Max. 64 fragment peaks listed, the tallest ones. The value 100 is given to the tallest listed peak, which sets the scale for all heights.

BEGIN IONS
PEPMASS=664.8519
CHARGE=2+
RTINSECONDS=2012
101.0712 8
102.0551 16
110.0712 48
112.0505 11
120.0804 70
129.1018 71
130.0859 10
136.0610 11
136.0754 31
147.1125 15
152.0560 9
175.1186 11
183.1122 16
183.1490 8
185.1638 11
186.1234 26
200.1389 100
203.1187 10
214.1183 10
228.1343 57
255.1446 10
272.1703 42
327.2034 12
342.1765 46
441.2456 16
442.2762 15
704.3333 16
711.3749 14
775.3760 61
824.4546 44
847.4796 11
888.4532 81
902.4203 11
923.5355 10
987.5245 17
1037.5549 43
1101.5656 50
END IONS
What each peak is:
200.1389 a2
888.4532 y8
775.3760 y7
228.1343 b2
1101.5656 y10
342.1765 b3
272.1703 y2
186.1234 internal NV-CO
987.5245 y9
704.3333 y6
441.2456 b4
442.2762 y4
711.3749 y7-CH4SO
327.2034 internal INV
175.1186 y1
214.1183 internal NV
255.1446 y2-NH3
ID: NINVLAM(+15.99)DAVPR
Estimated confidence: confident
Alternative assignments: nothing close
Modified residues: oxidation on M7 | Chemical formula: C56H97N17O18S | Calculated monoisotopic mass: 1327.6918 Da | Precursor mass error: -1.9 ppm | Cleavages seen: 8 of 11 | Source protein: NAD(P) transhydrogenase subunit alpha (VC_A0563, Q9KM26) | Organism: Vibrio cholerae | Precursor neutral mass: 1327.689 Da

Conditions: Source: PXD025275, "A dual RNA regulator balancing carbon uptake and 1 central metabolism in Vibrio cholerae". The sample originates from Vibrio cholerae O1 biovar El Tor str. N16961. The digesting enzyme was trypsin. Precursors were fragmented using HCD; instrument: Q Exactive Plus.